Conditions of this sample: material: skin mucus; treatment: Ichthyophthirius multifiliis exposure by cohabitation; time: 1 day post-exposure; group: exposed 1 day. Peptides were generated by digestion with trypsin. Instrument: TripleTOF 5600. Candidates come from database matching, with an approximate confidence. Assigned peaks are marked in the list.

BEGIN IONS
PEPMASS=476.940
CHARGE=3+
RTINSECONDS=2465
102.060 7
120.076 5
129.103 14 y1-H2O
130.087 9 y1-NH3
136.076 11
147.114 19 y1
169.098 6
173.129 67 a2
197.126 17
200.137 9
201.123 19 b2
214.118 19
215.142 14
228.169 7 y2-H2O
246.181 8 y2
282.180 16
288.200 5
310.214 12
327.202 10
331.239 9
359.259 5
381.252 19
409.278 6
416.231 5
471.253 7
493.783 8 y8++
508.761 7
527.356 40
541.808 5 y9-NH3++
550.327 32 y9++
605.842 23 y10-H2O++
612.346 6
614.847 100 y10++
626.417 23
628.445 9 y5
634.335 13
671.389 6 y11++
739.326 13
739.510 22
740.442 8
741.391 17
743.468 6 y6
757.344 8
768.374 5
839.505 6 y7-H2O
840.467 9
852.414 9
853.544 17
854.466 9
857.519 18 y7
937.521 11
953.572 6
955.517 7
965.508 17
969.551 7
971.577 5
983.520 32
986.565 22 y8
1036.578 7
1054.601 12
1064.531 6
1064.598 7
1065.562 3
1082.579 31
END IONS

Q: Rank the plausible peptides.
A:
* SLELENDRLLVK, firm, 99%

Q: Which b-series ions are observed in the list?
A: b2.

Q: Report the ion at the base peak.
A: m/z 614.847, ion y10++, the last 10 residues (ELENDRLLVK), charge 2+.

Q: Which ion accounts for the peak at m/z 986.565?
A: What appears at m/z 986.565 is y8, namely the last 8 residues (ENDRLLVK), charge 1+.

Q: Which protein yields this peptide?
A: Lamin B2 (LOC109060531, A0A8C2B478), residues 66 to 77 (shared; other genes: 20).